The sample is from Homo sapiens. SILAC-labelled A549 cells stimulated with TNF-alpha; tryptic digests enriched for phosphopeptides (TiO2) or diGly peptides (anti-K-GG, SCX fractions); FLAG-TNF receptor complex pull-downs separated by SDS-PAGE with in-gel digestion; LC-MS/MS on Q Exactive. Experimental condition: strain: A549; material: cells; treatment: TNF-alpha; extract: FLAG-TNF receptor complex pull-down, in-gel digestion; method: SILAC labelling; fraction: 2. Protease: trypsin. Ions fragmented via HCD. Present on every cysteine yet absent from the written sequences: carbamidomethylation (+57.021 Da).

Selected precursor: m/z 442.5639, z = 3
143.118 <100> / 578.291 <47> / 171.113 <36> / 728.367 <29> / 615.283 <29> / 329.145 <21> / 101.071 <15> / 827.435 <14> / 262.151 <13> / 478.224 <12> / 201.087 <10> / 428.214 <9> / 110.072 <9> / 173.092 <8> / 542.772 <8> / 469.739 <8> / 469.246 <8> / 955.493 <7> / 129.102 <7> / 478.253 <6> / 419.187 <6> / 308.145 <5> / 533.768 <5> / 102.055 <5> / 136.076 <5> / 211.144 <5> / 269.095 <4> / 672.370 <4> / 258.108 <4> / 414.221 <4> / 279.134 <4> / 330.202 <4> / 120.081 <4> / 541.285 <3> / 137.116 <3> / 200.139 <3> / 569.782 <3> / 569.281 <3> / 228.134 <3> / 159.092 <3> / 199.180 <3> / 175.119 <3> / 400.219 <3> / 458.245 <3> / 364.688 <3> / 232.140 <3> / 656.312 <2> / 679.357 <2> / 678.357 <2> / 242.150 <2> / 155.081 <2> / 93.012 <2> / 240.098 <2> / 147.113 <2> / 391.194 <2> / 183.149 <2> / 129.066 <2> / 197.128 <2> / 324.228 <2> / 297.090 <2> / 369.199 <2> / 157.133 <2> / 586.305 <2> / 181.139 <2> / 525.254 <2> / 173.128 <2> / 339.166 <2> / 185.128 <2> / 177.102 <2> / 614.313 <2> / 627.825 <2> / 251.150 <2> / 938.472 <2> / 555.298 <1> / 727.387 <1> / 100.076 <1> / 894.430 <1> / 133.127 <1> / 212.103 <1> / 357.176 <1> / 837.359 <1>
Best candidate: AVAEQVLHSQ[+0.9840]SR (confidence 0.99)
Modifications: deamidation on Q10; Molecular formula: C55H92N18O20; Calculated monoisotopic mass: 1324.6735 Da; From protein: OTU domain-containing protein 4 (OTUD4, Q01804); Organism: Homo sapiens; Neutral mass: 1324.670 Da; Residues whose order the peaks leave open: none
Matched peaks: 143.118 a2, 578.291 y10^2+, 171.113 b2, 728.367 y6, 615.283 y5, 329.145 int. AEQ, 101.071 imm(Q), 827.435 y7, 262.151 y2, 478.224 y4, 201.087 int. AE, 428.214 int. VAEQ, 110.072 imm(H), 173.092 int. AE-CO, 542.772 y9^2+, 469.739 y8-NH3^2+, 469.246 y8-H2O^2+, 955.493 y8, 478.253 y8^2+, 308.145 y5^2+, 533.768 y9-H2O^2+, 102.055 imm(E), 258.108 int. EQ, 414.221 y7^2+, 200.139 int. QV-CO, 569.782 y10-NH3^2+, 569.281 y10-H2O^2+, 228.134 int. QV, 175.119 y1, 364.688 y6^2+, 242.150 b3, 240.098 int. EQ-H2O, 391.194 y3, 339.166 int. EQV-H2O, 627.825 y11^2+, 251.150 int. LH, 938.472 y8-NH3, 357.176 int. EQV